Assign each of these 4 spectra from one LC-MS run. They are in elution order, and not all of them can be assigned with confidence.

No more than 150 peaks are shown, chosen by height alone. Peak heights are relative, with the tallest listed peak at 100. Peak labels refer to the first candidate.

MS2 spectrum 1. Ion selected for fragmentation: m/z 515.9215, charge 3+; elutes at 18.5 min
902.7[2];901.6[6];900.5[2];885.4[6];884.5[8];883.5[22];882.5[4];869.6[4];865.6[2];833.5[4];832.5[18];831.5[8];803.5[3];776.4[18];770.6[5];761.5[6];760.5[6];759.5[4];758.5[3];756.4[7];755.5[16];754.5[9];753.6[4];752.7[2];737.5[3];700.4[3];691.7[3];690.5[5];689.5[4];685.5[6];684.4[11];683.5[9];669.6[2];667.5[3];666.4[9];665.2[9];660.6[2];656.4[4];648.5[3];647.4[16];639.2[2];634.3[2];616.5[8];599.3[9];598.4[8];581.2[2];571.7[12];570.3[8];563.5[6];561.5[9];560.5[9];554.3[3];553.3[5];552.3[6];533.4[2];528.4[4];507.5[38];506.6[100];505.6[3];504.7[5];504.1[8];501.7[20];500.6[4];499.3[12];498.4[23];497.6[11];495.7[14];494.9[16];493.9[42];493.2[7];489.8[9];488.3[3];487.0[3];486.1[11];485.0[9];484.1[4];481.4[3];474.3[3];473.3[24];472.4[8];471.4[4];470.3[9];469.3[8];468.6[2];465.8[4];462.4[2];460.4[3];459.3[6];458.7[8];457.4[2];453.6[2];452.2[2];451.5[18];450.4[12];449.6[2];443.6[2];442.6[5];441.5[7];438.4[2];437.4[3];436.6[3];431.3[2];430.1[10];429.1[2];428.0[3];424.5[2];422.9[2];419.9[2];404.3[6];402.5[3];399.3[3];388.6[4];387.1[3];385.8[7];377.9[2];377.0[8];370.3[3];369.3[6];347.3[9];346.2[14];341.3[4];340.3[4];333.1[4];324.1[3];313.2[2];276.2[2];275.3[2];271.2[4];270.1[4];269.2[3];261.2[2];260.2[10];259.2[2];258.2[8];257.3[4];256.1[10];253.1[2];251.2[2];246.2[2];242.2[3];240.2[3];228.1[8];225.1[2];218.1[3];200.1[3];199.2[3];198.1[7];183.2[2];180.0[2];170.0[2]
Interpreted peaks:
218.1  y2
404.3  y4
647.4  y6
776.4  y7
270.1  b2
528.4  b4
599.3  b5
450.4  b7(2+)
571.7  b9(2+)
665.2  b11(2+)
498.4  b8-18(2+)
648.5  y6 isotope
Proposed sequence: RLEEAK[Carbamyl]ENEADAK (85%)

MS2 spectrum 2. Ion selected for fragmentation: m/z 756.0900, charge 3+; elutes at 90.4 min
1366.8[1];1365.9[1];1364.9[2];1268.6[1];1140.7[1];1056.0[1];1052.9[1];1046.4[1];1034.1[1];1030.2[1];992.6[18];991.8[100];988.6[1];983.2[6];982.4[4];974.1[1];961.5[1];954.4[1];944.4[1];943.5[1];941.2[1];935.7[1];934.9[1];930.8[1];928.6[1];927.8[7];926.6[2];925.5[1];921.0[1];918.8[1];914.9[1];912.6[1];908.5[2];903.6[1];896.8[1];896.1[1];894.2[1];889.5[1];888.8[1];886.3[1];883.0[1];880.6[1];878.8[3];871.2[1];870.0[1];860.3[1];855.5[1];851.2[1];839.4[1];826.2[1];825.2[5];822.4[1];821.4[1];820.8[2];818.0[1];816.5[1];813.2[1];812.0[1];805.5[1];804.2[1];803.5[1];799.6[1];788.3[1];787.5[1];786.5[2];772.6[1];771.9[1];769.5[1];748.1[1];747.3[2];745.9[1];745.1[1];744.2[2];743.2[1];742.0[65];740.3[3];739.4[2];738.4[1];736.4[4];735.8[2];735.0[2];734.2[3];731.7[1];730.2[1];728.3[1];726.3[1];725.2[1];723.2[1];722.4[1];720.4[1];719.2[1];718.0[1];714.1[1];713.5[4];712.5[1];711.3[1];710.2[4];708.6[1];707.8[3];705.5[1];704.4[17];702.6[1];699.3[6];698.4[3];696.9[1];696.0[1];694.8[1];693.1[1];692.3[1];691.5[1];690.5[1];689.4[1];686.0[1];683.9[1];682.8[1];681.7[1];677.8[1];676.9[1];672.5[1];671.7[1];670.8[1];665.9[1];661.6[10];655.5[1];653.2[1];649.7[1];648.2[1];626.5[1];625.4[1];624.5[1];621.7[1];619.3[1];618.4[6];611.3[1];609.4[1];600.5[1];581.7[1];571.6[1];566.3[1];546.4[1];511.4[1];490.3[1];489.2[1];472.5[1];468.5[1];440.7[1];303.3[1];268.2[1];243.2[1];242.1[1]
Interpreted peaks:
618.4  y5
878.8  y16(2+)
991.8  y18(2+)
661.6  y18(3+)
704.4  y19(3+)
825.2  b15(2+)
713.5  y13-18(2+)
619.3  y5 isotope
Proposed sequence: [Carbamyl]-IKPENVVIIGARSLDEGERK (35%)

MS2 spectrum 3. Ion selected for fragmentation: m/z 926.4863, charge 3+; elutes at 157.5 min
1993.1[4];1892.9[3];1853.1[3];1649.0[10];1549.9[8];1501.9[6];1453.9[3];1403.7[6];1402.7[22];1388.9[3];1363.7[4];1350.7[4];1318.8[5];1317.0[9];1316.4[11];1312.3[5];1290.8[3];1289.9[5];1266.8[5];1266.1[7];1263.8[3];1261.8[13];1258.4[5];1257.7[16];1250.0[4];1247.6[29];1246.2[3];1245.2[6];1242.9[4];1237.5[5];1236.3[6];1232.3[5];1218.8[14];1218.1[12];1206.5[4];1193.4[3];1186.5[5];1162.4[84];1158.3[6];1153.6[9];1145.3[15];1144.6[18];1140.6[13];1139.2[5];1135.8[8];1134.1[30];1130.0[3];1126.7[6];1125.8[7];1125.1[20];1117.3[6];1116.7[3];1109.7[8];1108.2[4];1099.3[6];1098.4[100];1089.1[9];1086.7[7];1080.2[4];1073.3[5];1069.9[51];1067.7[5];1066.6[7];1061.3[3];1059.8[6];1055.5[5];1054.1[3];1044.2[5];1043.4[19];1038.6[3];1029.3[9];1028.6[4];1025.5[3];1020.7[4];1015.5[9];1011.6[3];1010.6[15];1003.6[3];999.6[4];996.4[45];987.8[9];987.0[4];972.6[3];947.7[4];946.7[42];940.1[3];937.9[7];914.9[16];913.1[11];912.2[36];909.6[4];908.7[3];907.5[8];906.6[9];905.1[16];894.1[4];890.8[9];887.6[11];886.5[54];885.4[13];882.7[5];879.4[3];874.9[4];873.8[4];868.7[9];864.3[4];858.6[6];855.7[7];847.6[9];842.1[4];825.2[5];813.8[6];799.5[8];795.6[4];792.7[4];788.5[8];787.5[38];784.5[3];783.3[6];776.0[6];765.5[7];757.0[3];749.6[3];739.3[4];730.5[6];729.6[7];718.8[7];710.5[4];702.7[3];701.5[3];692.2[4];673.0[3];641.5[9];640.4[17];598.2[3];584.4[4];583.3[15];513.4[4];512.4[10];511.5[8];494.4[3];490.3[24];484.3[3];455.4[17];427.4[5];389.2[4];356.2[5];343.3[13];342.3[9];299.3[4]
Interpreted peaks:
343.3  y3
490.3  y4
847.6  y7
1010.6  y8
1109.7  y9
1453.9  y12
946.7  y16(2+)
996.4  y17(2+)
1069.9  y18(2+)
1098.4  y19(2+)
1134.1  y20(2+)
1162.4  y21(2+)
1218.8  y22(2+)
1247.6  y23(2+)
342.3  b3
455.4  b4
512.4  b5
583.3  b6
640.4  b7
787.5  b8
886.5  b9
1144.6  b21(2+)
1218.1  b22(2+)
1316.4  b24(2+)
1089.1  y19-18(2+)
1257.7  b23-18(2+)
513.4  b5 isotope
584.4  b6 isotope
641.5  b7 isotope
788.5  b8 isotope
887.6  b9 isotope
1011.6  y8 isotope
Proposed sequence: [Carbamyl]-IQGIGAGFVPDILNTEVYDEIFPVK (90%)

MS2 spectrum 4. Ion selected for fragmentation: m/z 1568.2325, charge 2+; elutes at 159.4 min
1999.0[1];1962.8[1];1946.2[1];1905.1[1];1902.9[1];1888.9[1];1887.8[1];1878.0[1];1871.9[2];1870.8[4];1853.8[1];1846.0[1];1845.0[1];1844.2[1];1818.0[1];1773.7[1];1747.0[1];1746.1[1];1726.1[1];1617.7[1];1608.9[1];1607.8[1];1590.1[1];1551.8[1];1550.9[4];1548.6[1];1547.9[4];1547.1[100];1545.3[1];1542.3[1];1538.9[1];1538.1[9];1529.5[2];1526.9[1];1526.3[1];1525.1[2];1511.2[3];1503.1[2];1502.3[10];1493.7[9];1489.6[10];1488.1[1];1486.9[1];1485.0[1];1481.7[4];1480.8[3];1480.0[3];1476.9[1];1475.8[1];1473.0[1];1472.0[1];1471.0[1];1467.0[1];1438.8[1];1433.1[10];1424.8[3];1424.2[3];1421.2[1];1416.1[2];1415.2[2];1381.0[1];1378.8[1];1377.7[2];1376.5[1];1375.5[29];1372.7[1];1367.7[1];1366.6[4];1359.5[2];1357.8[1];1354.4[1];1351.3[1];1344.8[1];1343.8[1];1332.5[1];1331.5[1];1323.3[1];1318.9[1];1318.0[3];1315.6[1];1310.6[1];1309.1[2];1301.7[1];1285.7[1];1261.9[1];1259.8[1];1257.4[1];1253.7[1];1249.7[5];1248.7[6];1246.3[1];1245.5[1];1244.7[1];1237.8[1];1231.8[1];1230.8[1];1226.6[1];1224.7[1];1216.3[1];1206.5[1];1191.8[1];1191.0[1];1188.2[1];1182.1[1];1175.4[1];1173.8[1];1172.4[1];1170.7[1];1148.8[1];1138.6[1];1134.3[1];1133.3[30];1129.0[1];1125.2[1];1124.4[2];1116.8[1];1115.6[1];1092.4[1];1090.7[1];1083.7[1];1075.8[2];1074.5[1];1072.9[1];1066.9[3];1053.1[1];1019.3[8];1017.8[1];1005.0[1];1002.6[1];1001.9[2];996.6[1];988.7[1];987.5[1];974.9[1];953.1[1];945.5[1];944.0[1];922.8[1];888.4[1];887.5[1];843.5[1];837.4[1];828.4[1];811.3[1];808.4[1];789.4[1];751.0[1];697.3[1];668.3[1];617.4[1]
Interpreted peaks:
1248.7  y12
1133.3  y21(2+)
1375.5  y26(2+)
1433.1  y27(2+)
1870.8  b17-17
1249.7  y12 isotope
1871.9  b17-17 isotope
Proposed sequence: [Carbamyl]-MPDLNAADVEAAMRMVEGTARSMGIVIED (35%)

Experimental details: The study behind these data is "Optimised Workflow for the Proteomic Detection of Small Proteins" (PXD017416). Species of origin: Bacillus subtilis subsp. subtilis str. 168. Sample details: strain: 168 trp+; material: cells; extract: Lys-C digest; method: LTQ Orbitrap Elite, CID. Fragmented using CID. Fragment tolerance: 0.5 m/z.